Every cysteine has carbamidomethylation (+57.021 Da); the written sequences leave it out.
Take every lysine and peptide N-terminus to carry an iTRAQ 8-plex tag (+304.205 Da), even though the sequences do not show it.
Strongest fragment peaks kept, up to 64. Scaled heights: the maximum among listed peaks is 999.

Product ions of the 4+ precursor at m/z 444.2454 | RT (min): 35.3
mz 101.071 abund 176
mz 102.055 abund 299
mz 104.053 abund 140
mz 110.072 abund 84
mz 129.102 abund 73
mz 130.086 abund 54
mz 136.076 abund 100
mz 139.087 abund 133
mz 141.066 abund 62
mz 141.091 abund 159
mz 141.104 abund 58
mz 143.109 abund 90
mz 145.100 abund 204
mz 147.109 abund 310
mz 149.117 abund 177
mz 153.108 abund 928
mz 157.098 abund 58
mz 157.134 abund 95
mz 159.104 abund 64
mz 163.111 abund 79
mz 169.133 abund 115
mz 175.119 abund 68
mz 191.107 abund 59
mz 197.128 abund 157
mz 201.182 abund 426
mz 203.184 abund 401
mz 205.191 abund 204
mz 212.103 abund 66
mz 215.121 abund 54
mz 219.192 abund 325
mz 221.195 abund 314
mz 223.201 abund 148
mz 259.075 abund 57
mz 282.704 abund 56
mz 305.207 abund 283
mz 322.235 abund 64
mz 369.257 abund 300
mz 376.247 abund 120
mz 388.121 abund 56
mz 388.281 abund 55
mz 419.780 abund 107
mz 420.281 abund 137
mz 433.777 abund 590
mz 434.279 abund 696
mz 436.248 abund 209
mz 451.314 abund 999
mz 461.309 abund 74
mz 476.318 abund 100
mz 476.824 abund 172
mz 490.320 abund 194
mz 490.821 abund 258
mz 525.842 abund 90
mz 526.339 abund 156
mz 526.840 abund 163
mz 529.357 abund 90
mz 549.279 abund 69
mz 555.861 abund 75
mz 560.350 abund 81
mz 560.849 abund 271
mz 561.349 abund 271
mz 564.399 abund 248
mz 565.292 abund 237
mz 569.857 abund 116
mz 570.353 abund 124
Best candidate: MEIQEM(ox)QLK
Reliability: 0.45
Close rivals: MELQEM(ox)QLK (0.45)
I/L variants: identical fragment masses.
Measured neutral mass: 1772.952 Da
Peak annotations (top candidate): 101.071 = imm(Q), 102.055 = imm(E), 104.053 = imm(M), 282.704 = y2^2+, 436.248 = b1, 451.314 = y1, 564.399 = y2, 565.292 = b2

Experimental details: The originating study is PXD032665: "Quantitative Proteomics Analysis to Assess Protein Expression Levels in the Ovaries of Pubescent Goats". The biological source of the sample is Capra hircus. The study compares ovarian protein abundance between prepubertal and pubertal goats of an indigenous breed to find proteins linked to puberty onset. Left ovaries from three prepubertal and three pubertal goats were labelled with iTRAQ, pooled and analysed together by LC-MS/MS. The protease used was trypsin. The measurements were made on Q Exactive HF.